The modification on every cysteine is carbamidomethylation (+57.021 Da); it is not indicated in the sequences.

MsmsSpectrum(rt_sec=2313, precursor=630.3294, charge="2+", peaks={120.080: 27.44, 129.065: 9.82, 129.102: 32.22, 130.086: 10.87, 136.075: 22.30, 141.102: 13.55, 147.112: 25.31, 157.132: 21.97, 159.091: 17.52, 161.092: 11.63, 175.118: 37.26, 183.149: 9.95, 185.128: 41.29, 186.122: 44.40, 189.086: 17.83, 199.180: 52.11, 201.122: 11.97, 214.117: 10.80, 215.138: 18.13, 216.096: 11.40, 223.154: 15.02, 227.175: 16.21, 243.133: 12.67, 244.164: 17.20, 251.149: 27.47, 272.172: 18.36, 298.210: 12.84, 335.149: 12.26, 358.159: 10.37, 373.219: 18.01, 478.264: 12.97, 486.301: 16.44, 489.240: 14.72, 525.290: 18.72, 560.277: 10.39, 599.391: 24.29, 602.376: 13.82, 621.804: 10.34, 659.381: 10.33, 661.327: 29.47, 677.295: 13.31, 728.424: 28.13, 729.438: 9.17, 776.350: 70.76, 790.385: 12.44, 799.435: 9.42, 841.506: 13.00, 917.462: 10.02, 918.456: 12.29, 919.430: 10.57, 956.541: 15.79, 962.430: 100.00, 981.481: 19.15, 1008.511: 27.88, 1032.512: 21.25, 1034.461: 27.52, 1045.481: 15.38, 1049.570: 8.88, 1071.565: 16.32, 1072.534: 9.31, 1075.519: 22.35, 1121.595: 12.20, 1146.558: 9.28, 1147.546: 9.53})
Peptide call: TSDDLEIITPR [0.99]
Calculated mass: 1258.6405 Da; Mass error: +3.0 ppm; Explained intensity: 18%; Bond coverage: 9 of 10; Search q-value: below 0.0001; Protein: Helicase ssl-1 (ssl-1, Q9NEL2); Protein positions: 59-69; Neutral mass: 1258.644 Da; Residues whose order the peaks leave open: T1-S2
Matched peaks: 175.12 [y1], 272.17 [y2], 373.22 [y3], 486.30 [y4], 599.39 [y5], 728.42 [y6], 841.51 [y7], 956.54 [y8], 1071.57 [y9], 189.09 [b2], 161.09 [a2], 621.80 [prec-NH3²⁺]

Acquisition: Sample origin: Caenorhabditis elegans. Sample conditions: material: embryos; treatment: heat stress (26 °C); extract: GFP-Trap immunoprecipitation. Digestion was done with trypsin. MS instrument: Orbitrap Exploris 480 | fragmentation: HCD.